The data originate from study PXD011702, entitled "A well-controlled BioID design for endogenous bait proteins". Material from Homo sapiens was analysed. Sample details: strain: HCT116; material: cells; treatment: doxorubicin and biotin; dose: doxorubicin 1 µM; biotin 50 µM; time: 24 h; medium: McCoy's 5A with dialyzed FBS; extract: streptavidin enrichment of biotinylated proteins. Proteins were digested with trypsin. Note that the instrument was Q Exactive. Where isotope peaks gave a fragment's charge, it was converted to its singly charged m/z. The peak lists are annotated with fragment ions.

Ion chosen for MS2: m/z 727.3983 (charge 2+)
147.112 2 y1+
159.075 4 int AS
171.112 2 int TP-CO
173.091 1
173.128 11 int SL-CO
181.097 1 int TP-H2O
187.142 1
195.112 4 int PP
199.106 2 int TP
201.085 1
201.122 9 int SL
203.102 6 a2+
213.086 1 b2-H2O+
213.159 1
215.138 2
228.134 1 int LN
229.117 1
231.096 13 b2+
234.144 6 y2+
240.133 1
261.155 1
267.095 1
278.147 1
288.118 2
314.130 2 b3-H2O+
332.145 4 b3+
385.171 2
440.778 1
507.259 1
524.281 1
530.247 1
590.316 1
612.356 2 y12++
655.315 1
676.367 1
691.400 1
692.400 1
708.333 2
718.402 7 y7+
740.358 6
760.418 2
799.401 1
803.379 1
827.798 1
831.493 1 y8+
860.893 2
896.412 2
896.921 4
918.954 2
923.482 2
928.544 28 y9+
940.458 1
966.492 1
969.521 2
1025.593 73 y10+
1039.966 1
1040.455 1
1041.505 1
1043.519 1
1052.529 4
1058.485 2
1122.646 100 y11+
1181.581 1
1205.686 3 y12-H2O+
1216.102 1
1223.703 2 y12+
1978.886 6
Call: TETPPPLASLNVSK (0.99)
Mods: none | Elemental formula: C64H108N16O22 | Calculated monoisotopic mass: 1452.7824 Da | Bond coverage: 8 of 13 | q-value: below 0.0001 | Protein: Protein LSM12 (LSM12, Q3MHD2) | Location: 73-86